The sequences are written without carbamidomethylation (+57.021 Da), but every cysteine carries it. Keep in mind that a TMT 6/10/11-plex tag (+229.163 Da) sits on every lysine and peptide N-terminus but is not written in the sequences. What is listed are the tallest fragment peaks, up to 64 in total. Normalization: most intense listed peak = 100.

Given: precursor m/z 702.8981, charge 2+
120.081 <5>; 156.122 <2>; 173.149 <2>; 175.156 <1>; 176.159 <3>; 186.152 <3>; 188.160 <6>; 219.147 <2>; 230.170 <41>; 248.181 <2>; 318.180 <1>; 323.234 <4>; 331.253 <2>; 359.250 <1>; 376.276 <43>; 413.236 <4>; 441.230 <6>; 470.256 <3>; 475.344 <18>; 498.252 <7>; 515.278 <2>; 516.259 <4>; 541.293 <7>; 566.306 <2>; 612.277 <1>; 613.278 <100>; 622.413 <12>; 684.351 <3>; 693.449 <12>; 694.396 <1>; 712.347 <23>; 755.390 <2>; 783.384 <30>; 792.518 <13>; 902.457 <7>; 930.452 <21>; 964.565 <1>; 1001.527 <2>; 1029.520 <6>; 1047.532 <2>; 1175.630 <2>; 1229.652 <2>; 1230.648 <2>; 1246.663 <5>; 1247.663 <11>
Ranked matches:
  D(-h2o)GGGDVAFVK - 0.85
  something unlisted - 0.15
Precursor mass error: +0.1 ppm | Share of listed intensity explained: 84% | Backbone bonds with an ion: 7 of 9 | Measured neutral mass: 1403.782 Da | Order not fixed by the main ion series: D1-G3
Peak identities:
  120.081 F immonium
  230.170 intact tag
  318.180 internal VAF
  359.250 y1-NH3
  376.276 y1
  413.236 a3
  441.230 b3
  470.256 a4
  475.344 y2
  498.252 b4
  613.278 b5
  622.413 y3
  684.351 a6
  693.449 y4
  712.347 b6
  755.390 a7
  783.384 b7
  792.518 y5
  902.457 a8
  930.452 b8
  964.565 y7
  1001.527 a9
  1029.520 b9

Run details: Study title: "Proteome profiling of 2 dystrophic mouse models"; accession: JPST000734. organism=Mus musculus. The sample: strain: C57BL/6 background; material: tibialis anterior muscle; health: mixed: healthy and Duchenne muscular dystrophy models; time: 16 weeks of age; multiplexed genotypes: wild type, mdx, mdx52 (3 mice each); fraction: IEF fraction 21. Proteolytic enzyme: trypsin. Fragmentation: HCD; instrument: Q Exactive.